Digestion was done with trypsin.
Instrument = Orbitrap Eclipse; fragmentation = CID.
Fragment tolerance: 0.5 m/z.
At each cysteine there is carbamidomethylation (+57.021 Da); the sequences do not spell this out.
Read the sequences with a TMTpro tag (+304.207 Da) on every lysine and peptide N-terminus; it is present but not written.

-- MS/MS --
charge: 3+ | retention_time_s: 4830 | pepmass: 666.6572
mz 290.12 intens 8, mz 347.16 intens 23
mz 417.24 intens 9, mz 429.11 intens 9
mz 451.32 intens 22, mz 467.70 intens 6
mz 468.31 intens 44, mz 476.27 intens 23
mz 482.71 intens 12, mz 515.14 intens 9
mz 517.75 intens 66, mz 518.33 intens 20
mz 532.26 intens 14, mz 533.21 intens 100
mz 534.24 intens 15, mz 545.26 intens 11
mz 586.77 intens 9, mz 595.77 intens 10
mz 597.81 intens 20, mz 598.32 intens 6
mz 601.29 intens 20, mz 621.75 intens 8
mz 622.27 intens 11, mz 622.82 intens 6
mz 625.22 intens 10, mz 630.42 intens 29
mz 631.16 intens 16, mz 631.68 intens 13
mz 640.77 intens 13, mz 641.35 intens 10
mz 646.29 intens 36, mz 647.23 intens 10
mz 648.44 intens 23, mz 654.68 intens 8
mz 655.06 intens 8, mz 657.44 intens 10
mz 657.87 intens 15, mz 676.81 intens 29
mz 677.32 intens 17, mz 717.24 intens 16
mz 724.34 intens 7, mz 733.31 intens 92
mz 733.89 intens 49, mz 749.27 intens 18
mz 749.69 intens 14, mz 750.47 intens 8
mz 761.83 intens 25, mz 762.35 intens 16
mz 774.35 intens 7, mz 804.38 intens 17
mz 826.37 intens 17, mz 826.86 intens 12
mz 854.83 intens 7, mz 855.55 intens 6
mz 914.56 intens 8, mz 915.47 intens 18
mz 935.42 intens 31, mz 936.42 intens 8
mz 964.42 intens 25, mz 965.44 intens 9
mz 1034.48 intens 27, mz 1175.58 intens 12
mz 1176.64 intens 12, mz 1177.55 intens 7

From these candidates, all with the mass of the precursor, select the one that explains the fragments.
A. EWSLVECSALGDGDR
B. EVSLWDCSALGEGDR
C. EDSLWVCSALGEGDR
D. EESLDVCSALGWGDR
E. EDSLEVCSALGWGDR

C; EDSLWVCSALGEGDR.

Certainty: 0.99
Peak identities: {"y2": 290.12, "y3": 347.16, "y4": 476.27, "y5": 533.21, "y6": 646.29, "y7": 717.24, "y8": 804.38, "y9": 964.42, "y9^2": 482.71, "y10^2": 532.26, "y11^2": 625.22, "b4": 749.27, "b5": 935.42, "b5^2": 468.31, "b6": 1034.48, "b6^2": 517.75, "b7^2": 597.81, "b8^2": 641.35, "b9^2": 676.81, "b10^2": 733.31, "b11^2": 761.83, "b12^2": 826.37, "b13^2": 854.83, "b10-18^2": 724.34, "y5 13C": 534.24, "y6 13C": 647.23, "b5 13C": 936.42, "y9 13C": 965.44}